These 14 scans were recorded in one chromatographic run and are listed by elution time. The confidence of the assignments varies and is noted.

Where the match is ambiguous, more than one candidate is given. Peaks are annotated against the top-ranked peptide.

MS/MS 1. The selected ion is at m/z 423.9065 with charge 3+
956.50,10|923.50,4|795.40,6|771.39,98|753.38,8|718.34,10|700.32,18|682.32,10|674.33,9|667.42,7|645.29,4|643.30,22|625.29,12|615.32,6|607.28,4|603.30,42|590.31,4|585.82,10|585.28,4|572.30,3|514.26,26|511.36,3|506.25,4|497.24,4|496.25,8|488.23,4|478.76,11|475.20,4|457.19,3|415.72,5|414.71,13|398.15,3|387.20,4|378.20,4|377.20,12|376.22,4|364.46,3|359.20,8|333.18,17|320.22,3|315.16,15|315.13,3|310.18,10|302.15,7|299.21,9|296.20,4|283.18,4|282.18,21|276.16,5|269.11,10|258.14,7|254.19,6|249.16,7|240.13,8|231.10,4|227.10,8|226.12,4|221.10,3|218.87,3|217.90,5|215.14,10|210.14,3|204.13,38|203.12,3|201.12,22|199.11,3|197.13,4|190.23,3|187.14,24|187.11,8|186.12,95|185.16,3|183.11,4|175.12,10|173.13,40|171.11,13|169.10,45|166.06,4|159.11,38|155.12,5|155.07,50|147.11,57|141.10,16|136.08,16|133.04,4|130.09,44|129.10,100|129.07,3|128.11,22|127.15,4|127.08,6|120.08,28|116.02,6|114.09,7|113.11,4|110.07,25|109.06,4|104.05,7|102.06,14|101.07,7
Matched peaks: y1-H2O (129.10) | y7 (771.39) | y1 (147.11) | y1-NH3 (130.09) | y5 (603.30) | a2 (173.13) | b2 (201.12) | immonium E (102.06) | y3 (377.20) | y8++ (478.76) | y8 (956.50) | y10++ (585.82) | y6 (674.33) | y7-H2O (753.38) | y5++ (302.15) | b6 (667.42) | y2-H2O (258.14) | y2 (276.16) | b3-H2O (296.20) | b2-H2O (183.11) | y4 (506.25) | y4-H2O (488.23) | y5-H2O (585.28)
Candidates, best first: {"VTIK(+57.02)PAPETEK": "favoured"}

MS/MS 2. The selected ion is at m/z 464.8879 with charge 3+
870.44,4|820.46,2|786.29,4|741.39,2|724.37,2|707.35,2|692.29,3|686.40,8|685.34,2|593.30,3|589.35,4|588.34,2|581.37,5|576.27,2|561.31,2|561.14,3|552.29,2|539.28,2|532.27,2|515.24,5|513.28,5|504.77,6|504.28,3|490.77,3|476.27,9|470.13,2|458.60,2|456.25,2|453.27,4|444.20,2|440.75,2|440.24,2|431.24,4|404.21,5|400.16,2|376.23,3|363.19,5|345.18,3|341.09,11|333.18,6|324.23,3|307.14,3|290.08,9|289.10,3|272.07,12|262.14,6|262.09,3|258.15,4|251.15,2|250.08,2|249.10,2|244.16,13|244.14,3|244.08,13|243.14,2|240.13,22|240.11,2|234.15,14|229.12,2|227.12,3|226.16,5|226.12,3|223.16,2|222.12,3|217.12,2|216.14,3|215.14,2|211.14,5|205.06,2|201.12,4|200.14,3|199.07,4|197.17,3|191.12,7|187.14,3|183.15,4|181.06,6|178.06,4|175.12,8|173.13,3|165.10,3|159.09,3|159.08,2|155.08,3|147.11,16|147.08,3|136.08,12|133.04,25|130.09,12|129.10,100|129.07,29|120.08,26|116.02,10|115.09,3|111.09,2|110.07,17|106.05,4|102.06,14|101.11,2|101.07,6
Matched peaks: immonium C(cam) (133.04) | y2 (234.15) | a1 (102.06) | b2-H2O (272.07) | b2 (290.08) | y4 (476.27) | y6 (686.40) | y3 (363.19) | y5 (589.35) | y1 (106.05) | b6-H2O (786.29) | a2 (262.09) | y2-H2O (216.14) | b4-H2O (561.14) | y3-H2O (345.18) | y9++ (552.29) | immonium K (101.11) | y2-NH3 (217.12)
Candidates, best first: {"EC(+57.02)C(+57.02)EKPLLEKS": "secure"}

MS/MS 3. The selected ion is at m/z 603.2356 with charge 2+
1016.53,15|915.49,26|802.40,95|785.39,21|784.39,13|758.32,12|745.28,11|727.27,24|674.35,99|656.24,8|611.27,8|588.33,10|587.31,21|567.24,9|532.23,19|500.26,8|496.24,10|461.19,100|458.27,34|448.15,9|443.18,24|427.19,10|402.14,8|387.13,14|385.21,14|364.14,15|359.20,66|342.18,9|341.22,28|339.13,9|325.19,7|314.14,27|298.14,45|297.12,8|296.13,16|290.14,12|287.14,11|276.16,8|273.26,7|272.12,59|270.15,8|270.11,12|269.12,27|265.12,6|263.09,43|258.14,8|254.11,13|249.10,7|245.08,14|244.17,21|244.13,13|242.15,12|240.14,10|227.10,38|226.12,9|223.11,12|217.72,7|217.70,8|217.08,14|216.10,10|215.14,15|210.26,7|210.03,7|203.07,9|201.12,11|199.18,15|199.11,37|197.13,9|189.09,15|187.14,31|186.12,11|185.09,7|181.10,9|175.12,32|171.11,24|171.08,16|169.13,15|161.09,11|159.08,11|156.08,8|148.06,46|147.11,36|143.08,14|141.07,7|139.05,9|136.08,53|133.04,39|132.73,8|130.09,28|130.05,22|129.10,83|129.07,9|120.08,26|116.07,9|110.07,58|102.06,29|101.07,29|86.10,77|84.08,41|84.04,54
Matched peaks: y4 (461.19) | immonium E-H2O (84.04) | y1 (148.06) | y2 (263.09) | immonium C(cam) (133.04) | a1 (102.06) | y4-H2O (443.18) | b7-H2O (727.27) | y1-H2O (130.05) | y5 (532.23) | y3 (364.14) | y2-H2O (245.08) | b3-H2O (270.11) | y7 (758.32) | a2 (159.08) | b7 (745.28) | b4 (448.15) | b6-H2O (656.24)
Candidates, best first: {"EGTC(+57.02)PEAPTDE": "secure"}

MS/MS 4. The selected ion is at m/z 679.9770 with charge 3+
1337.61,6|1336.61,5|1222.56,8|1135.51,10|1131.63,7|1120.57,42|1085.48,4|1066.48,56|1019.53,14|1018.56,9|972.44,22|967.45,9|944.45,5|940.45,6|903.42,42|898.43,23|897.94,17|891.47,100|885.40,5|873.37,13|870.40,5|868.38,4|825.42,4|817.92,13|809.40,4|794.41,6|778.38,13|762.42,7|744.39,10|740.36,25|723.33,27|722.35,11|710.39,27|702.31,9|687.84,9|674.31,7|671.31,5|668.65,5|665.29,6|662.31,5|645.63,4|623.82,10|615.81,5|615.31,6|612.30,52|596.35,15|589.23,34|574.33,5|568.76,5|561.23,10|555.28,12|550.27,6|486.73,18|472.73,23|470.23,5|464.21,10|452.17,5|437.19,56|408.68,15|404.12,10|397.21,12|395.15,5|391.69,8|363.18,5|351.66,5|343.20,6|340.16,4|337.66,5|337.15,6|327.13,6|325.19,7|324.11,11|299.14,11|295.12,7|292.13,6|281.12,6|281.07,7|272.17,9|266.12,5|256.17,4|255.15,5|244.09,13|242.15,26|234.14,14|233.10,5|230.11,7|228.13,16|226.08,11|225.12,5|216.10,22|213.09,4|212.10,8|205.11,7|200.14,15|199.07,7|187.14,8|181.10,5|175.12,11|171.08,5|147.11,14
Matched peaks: b8++ (437.19) | y9 (1066.48) | y6 (612.30) | y8 (903.42) | b5 (589.23) | y7-NH3 (723.33) | y7 (740.36) | b9 (972.44) | internal GGT (216.10) | b9++ (486.73) | b7++ (408.68) | y1 (147.11) | y2 (234.14) | b8 (873.37) | y5 (555.28) | y3 (397.21) | b2 (324.11) | y7-H2O (722.35) | a5 (561.23) | b10 (1135.51) | b6 (702.31) | y11 (1222.56) | a6 (674.31) | b5++ (295.12) | y12 13C (1337.61) | b4 (452.17) | internal HAG (266.12) | y8-H2O (885.40) | b6++ (351.66) | b3 (395.15) | a9 (944.45) | y12 (1336.61)
Candidates, best first: {"(+26.02)-C(+57.02)HAGHLNGVYYQGGTYSK": "probable"}

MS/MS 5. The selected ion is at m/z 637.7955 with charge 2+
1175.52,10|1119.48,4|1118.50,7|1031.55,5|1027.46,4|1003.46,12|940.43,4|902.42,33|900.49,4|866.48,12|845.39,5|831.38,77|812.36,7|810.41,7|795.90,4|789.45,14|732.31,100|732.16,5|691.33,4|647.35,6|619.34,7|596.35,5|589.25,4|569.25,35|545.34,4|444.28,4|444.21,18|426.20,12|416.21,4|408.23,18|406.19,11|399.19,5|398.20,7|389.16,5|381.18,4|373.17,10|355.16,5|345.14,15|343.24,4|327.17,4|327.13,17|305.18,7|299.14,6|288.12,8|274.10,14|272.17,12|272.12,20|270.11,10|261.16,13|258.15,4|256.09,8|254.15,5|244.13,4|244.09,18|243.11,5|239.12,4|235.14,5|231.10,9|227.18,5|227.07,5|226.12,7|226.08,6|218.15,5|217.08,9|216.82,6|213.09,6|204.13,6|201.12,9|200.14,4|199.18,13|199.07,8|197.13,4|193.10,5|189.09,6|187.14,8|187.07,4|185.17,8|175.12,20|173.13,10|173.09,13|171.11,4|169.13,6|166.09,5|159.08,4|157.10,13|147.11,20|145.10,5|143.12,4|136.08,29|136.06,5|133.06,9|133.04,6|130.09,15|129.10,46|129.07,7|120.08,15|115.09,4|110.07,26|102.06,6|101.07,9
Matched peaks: y5 (732.31) | y6 (831.38) | y4 (569.25) | y7 (902.42) | immonium Y (136.08) | y1 (175.12) | b3 (272.12) | b5 (444.21) | b5-H2O (426.20) | y8 (1003.46) | y3 (406.19) | b4 (373.17) | immonium C(cam) (133.04) | b4-H2O (355.16) | y3-NH3 (389.16) | a5 (416.21) | a3 (244.13)
Candidates, best first: {"AE(+14.02)GTAVYYC(+57.02)AR": "probable"}

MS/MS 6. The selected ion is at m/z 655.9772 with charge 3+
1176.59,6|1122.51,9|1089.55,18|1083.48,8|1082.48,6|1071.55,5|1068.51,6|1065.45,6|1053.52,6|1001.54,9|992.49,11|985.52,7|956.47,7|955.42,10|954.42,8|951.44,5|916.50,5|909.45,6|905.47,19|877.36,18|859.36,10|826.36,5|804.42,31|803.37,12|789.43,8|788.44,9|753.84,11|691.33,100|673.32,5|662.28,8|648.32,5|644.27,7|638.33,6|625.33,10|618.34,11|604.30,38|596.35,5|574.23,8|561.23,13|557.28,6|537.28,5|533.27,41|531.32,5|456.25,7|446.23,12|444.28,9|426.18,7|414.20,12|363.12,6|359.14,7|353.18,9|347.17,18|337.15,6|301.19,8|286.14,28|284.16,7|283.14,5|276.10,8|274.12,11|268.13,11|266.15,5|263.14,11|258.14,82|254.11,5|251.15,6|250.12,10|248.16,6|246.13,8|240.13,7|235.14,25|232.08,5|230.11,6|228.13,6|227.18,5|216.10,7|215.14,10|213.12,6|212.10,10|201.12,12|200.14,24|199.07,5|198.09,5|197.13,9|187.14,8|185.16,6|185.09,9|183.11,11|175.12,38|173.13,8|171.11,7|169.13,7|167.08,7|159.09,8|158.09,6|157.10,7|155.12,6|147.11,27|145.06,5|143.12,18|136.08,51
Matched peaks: y7 (691.33) | a2 (258.14) | y5 (533.27) | y1 (175.12) | y6 (604.30) | y8 (804.42) | b2 (286.14) | y9 (905.47) | y11 (1089.55) | b7 (877.36) | y3 (347.17) | b4 (561.23) | b3 (414.20) | internal LS (201.12) | y4 (446.23) | b2-H2O (268.13) | internal LS-H2O (183.11) | y10 (992.49) | b7-H2O (859.36) | internal TL (215.14) | internal TQ-H2O (212.10) | internal TL-H2O (197.13) | internal SP (185.09) | internal TL-CO (187.14) | internal LS-CO (173.13) | internal QM(+15.99) (276.10) | b5 (662.28) | internal QS (216.10) | internal VG (157.10) | internal SP-H2O (167.08) | b5-H2O (644.27) | internal TQ (230.11) | y12 (1176.59) | y1-NH3 (158.09) | a1 (145.06) | y7-H2O (673.32) | y11-H2O (1071.55) | internal QS-H2O (198.09)
Candidates, best first: {"(+57.02)-DIQM(+15.99)TQSPSTLSASVGDR": "uncertain", "D(+57.02)IQM(+15.99)TQSPSTLSASVGDR": "outside chance"}

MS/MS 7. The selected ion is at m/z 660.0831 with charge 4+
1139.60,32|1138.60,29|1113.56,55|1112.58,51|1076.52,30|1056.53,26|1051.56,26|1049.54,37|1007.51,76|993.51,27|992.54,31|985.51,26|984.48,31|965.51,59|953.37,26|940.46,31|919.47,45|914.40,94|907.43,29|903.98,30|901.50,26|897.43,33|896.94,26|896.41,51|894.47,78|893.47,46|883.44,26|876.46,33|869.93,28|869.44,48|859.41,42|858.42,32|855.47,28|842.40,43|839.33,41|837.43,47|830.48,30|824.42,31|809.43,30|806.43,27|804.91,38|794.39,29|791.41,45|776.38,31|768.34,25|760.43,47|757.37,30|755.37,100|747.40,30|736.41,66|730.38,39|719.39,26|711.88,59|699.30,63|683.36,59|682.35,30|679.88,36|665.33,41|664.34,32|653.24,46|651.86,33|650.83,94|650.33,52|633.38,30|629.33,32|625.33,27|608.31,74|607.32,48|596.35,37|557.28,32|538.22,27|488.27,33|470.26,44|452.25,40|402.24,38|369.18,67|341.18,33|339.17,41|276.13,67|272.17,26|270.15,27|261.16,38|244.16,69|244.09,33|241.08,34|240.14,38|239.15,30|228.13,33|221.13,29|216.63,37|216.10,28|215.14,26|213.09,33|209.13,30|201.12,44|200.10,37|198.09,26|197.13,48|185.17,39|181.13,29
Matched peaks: no ion series assigned
Candidates, best first: no peptide assigned

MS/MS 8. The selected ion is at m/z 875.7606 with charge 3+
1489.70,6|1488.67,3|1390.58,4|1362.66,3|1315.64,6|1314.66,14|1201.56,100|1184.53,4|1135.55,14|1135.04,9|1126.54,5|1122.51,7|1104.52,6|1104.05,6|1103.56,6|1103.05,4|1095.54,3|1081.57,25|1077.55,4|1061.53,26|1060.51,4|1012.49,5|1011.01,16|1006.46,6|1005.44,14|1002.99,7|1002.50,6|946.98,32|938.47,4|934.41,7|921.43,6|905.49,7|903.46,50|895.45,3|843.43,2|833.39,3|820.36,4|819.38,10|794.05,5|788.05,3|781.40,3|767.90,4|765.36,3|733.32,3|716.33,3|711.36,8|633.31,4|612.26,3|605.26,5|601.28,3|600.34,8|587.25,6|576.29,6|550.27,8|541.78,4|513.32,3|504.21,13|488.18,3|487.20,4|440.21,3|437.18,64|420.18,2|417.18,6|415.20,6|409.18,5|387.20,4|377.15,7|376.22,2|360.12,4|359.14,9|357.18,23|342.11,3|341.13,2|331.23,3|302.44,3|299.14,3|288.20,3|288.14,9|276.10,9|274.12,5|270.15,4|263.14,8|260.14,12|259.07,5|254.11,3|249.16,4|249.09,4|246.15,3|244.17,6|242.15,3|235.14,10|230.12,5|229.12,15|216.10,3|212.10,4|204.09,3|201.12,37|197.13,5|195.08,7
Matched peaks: y17++ (903.46) | a2 (201.12) | y18++ (946.98) | y20++ (1061.53) | b3 (357.18) | y19++ (1011.01) | b2 (229.12) | y21++ 13C (1135.55) | b4 (504.21) | y21++ (1135.04) | internal QM(+15.99)T-H2O (359.14) | y13++ (711.36) | internal QM(+15.99)T (377.15) | y7 (905.49) | b5-H2O (587.25) | y8-H2O (1002.50) | b5 (605.26) | y21-NH3++ (1126.54) | b7 (820.36) | y9 (1077.55) | y18-NH3++ (938.47) | y5-NH3 (633.31) | y21-CH4SO++ (1103.05) | y9-NH3 (1060.51) | y14++ (767.90) | b21++ (1095.54) | b6 (733.32) | b4-CH4SO (440.21)
Candidates, best first: {"DIQM(+15.99)TQSPSSLSASVGDRVTITC(+57.02)R": "probable"}

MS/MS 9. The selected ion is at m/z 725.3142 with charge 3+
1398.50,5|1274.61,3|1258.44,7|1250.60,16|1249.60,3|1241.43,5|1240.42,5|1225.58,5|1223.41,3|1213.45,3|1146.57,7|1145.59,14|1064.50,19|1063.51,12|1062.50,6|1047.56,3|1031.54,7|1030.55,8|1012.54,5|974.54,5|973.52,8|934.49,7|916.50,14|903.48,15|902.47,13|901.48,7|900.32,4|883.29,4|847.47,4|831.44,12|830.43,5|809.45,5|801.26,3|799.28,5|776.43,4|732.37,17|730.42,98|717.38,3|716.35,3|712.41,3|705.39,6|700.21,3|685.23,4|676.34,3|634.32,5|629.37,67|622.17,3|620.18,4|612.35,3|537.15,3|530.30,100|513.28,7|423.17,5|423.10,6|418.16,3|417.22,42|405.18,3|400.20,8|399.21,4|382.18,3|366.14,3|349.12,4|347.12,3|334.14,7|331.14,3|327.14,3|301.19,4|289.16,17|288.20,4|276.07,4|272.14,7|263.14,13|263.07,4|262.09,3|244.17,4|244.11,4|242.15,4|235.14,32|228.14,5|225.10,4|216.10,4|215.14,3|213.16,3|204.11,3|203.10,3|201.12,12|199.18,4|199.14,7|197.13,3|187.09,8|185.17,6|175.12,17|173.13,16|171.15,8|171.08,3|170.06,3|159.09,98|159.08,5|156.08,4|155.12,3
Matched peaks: y4 (530.30) | immonium W (159.09) | y6 (730.42) | y5 (629.37) | y3 (417.22) | a2 (235.14) | y2 (289.16) | y1 (175.12) | internal TV-CO (173.13) | y7 (916.50) | b2 (263.14) | internal TV (201.12) | y3-NH3 (400.20) | y9 (1030.55) | y8 (973.52) | b11 (1258.44) | y2-NH3 (272.14) | y4-NH3 (513.28) | internal VI-CO (185.17) | internal C(+57.02)DM(+15.99) (423.10) | b3 (423.17) | b11-H2O 13C (1241.43) | b6 (799.28) | b11-H2O (1240.42) | y9-H2O (1012.54) | b5 (685.23) | internal C(+57.02)D (276.07) | internal NT (216.10) | internal GW (244.11) | b7-NH3 (883.29) | internal DM(+15.99) (263.07) | b7 (900.32) | internal IQ (242.15) | y3-H2O (399.21) | y6-H2O (712.41) | internal VI (213.16) | y5-NH3 (612.35) | internal M(+15.99)N (262.09) | y11 (1274.61)
Candidates, best first: {"VYC(+57.02)DM(+15.99)NTEN(+0.98)GGWTVIQNR": "secure"}

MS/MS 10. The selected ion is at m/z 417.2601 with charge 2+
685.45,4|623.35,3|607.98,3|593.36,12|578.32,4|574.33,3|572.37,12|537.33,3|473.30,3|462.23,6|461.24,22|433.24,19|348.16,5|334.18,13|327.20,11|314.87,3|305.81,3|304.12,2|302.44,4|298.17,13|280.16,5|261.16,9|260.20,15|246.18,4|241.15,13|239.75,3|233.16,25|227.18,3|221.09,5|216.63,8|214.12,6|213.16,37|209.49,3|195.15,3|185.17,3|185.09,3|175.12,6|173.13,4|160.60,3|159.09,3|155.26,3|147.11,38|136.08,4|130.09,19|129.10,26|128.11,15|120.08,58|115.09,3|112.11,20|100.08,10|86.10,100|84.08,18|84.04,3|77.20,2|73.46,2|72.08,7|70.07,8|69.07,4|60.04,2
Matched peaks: immonium L/I (86.10) | y1 (147.11) | a2 (213.16) | y1-H2O (129.10) | b4 (461.24) | a1 (112.11) | a4 (433.24) | y1-NH3 (130.09) | immonium K-NH3 (84.08) | y2 (260.20) | internal GYI (334.18) | b2 (241.15) | b3 (298.17) | y5 (593.36) | b3-H2O (280.16) | internal GY (221.09) | immonium Y (136.08) | internal II (227.18) | b5 (574.33)
Candidates, best first: {"(+26.02)-ITGYIIK": "probable"}

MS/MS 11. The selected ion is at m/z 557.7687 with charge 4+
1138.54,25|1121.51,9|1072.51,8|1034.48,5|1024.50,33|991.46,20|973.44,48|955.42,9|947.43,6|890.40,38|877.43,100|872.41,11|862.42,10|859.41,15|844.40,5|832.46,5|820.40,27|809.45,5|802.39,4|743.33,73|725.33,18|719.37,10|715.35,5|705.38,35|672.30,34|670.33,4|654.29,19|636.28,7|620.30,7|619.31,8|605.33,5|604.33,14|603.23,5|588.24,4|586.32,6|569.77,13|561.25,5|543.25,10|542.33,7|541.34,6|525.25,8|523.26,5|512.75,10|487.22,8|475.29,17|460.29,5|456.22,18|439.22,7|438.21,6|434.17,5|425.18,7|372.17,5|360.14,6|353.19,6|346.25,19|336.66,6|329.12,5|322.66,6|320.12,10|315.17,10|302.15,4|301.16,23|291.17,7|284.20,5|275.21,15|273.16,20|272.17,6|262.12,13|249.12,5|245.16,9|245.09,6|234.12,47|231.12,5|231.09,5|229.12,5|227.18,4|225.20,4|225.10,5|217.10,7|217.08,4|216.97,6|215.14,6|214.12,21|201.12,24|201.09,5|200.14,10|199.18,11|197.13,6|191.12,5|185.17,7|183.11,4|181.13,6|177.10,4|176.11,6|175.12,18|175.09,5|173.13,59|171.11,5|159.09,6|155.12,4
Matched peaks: y8 (877.43) | b6 (743.33) | internal TV-CO (173.13) | b8-H2O (973.44) | internal NF-CO (234.12) | b7 (890.40) | y6 (705.38) | b5 (672.30) | y9 (1024.50) | y7 (820.40) | y10 (1138.54) | internal TV (201.12) | b2-H2O (301.16) | internal VN (214.12) | b8 (991.46) | y3 (346.25) | b5-H2O (654.29) | b3 (456.22) | b6-H2O (725.33) | y4 (475.29) | y2 (275.21) | y8-H2O (859.41) | y5 (604.33) | y10++ (569.77) | internal NF (262.12) | b7-H2O (872.41) | internal FGD (320.12) | b4 (543.25) | internal TVN (315.17) | internal AK (200.14) | y9++ (512.75) | y10-NH3 (1121.51) | b9-H2O (1072.51) | b8-H2O++ (487.22) | b4-H2O (525.25) | y11++ (619.31) | internal HSEA (425.18) | y8++ (439.22) | a2 (291.17) | y5-H2O (586.32) | b3-H2O (438.21) | b5++ (336.66) | y6++ (353.19) | internal FT (249.12) | b6++ (372.17) | internal EA (201.09) | internal NFGD (434.17) | y10-NH3++ (561.25) | internal HS (225.10) | internal TV-H2O (183.11) | y7-H2O (802.39)
Candidates, best first: {"(+42.01)-LYHSEAFTVNFGDTEEAKK": "favoured"}

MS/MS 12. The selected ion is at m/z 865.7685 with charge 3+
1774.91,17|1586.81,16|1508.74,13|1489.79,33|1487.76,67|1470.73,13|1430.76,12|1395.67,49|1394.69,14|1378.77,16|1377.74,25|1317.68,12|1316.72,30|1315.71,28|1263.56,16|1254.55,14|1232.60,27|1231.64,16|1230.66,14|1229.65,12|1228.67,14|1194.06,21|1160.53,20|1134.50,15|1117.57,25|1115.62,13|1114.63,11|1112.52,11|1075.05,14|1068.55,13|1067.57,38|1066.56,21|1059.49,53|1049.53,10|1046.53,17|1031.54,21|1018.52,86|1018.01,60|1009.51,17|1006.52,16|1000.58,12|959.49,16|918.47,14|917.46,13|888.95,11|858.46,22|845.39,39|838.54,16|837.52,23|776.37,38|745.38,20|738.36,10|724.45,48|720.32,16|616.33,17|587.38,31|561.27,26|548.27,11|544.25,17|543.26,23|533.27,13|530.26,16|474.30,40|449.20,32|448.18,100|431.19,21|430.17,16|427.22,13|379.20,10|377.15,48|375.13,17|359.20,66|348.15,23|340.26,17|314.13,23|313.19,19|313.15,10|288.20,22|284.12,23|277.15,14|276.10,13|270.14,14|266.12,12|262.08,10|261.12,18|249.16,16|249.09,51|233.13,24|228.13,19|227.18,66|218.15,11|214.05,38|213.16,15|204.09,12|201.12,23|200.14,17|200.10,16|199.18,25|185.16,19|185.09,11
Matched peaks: b4 (448.18) | y18++ 13C (1018.52) | y13 (1487.76) | y18++ (1018.01) | b2 (249.09) | y6 (724.45) | b3 (377.15) | y4 (474.30) | y5 (587.38) | y11 13C (1316.72) | y11 (1315.71) | b5 (561.27) | internal PYS (348.15) | y7 (837.52) | b5-H2O (543.26) | y2 (288.20) | internal QAL (313.19) | y18-NH3++ (1009.51) | b5-NH3 (544.25) | y16 (1774.91) | b12-NH3 (1263.56) | y14 (1586.81) | b4-H2O (430.17) | y10 (1228.67) | y13-NH3 (1470.73) | a5 (533.27) | y8 (1000.58) | y12 (1430.76) | internal PYSTV (548.27) | y9 (1114.63) | b2-CH4SO (185.09) | b3-CH4SO (313.15)
Candidates, best first: {"TM(+15.99)QALPYSTVGN(+0.98)SNNYLHLSVLR": "probable"}

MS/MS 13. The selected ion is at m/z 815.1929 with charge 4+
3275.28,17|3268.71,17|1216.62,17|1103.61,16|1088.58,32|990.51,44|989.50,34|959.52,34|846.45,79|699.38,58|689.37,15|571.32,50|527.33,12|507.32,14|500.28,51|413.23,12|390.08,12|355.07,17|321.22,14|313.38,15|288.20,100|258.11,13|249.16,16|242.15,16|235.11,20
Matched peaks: y2 (288.20) | y7 (846.45) | y6 (699.38) | y4 (500.28) | y5 (571.32) | b26+++ (990.51) | y8 (959.52) | y9 (1088.58) | y10 (1216.62) | a2 (249.16) | internal QL (242.15) | internal QE (258.11)
Candidates, best first: {"LYLKHQM(+15.99)DLVATLSQLGLQELFQAPDLR at M+1": "probable", "LYLKH(+15.99)QMDLVATLSQLGLQELFQAPDLR at M+1": "outside chance"}

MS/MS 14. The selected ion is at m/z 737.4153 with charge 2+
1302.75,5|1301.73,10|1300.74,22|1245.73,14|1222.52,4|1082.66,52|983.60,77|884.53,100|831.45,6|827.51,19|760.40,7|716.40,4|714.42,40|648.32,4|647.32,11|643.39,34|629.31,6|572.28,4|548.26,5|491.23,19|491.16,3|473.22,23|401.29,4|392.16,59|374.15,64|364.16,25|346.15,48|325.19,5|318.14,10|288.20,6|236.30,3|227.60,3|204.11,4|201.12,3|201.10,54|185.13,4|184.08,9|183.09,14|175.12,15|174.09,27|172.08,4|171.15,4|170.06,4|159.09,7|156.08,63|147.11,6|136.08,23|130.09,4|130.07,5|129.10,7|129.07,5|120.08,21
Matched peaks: y9 (884.53) | y10 (983.60) | b2-H2O (374.15) | b2 (392.16) | a1 (201.10) | y11 (1082.66) | y7 (714.42) | y6 (643.39) | a2 (364.16) | immonium Y (136.08) | b3-H2O (473.22) | y8 (827.51) | b3 (491.23) | y1 (175.12) | y12 (1245.73) | b5 (647.32) | b6 (760.40) | immonium W (159.09) | y2 (288.20) | b5-H2O (629.31) | y3 (401.29) | internal LA (185.13) | b4-H2O (572.28)
Candidates, best first: {"(+42.01)-WYVVGLAGNAILR": "favoured"}

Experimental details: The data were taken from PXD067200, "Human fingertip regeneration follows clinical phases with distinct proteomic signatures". Origin (species): Homo sapiens. Sample details: material: wound fluid; clinical group: fingertip amputation wound; treatment: silicone finger cap. Enzyme: trypsin. Mass spectrometer used: Q Exactive HF.